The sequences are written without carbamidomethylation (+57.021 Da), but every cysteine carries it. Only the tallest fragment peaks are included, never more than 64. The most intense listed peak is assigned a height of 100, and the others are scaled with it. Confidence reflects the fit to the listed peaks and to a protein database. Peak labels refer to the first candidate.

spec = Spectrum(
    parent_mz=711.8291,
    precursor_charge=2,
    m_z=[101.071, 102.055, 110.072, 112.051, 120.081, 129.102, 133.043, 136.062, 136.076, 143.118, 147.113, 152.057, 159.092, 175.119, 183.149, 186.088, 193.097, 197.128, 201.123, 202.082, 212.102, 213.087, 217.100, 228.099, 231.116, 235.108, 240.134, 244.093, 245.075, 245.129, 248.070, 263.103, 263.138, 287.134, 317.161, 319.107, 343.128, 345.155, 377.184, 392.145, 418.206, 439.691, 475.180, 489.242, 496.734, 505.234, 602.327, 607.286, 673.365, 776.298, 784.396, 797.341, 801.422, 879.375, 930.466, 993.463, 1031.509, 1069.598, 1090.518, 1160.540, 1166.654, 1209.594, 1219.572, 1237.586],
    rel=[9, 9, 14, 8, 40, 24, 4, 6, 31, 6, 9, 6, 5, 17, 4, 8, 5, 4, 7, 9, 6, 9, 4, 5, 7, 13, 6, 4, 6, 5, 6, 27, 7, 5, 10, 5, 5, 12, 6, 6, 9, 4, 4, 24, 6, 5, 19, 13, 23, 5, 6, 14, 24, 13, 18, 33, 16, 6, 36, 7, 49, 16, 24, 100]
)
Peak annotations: 175.119 -> y1, 418.206 -> y3, 489.242 -> y4, 602.327 -> y5, 673.365 -> y6, 801.422 -> y7, 930.466 -> y8, 1031.509 -> y9, 263.103 -> b2, 392.145 -> b3, 287.134 -> y2-NH3, 784.396 -> y7-NH3, 475.180 -> b4-H2O, 235.108 -> a2, 101.071 -> immonium Q, 102.055 -> immonium E, 120.081 -> immonium F
Plausible peptides: {"FDETEQALANER": "99%"}
Modifications: none
Calculated monoisotopic mass: 1421.6423 Da
Precursor mass error: +1.0 ppm
Share of listed intensity explained: 32%
Bonds covered: 9 of 11
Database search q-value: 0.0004
Organism: Mus musculus

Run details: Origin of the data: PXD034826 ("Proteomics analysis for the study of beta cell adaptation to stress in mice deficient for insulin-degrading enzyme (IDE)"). The biological material was derived from Mus musculus. Sample conditions: strain: NOD; material: pancreatic islets. Digested with trypsin. MS used: timsTOF. Fragment peaks have been charge-reduced to 1+ wherever their charge could be determined.